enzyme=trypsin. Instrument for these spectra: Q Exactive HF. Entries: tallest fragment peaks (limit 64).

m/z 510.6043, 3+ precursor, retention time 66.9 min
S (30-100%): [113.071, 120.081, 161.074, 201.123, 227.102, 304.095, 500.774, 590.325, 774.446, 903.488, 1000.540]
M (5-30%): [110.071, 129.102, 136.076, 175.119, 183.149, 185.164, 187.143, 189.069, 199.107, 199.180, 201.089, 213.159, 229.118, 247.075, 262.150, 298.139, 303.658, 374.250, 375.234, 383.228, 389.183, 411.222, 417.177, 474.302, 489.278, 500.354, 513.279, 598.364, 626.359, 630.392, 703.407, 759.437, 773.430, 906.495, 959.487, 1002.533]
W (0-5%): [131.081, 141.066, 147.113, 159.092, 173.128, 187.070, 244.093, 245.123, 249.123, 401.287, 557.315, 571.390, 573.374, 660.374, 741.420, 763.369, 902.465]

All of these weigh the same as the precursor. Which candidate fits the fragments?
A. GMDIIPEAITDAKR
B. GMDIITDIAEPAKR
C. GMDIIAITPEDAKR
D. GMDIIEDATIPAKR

GMDIIPEAITDAKR, option A. b and y ions matched in the spectrum: 13 for A, 8 for B, 9 for C and 8 for D.

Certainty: 99%
Identified fragments:
ion	m/z
y1	175.12
y3	374.25
y4	489.28
y5	590.33
y6	703.41
y7	774.45
y8	903.49
y9	1000.54
y9^2+	500.77
y10^2+	557.32
b2	189.07
b3	304.10
b4	417.18
a2	161.07
a4	389.18
int DA	187.07
int PE-CO	199.11
int DI-CO	201.12
int PE	227.10
int DI	229.12
int MD	247.08
int PEA	298.14
int IPEA	411.22
Another precursor seems to contribute: ERVQIFEGVVISR [z=3] - y2 262.15, y3 375.23, y4 474.30, b4 513.28, y5 573.37, b5 626.36, y6 630.39, y7 759.44, b6 773.43, b8 959.49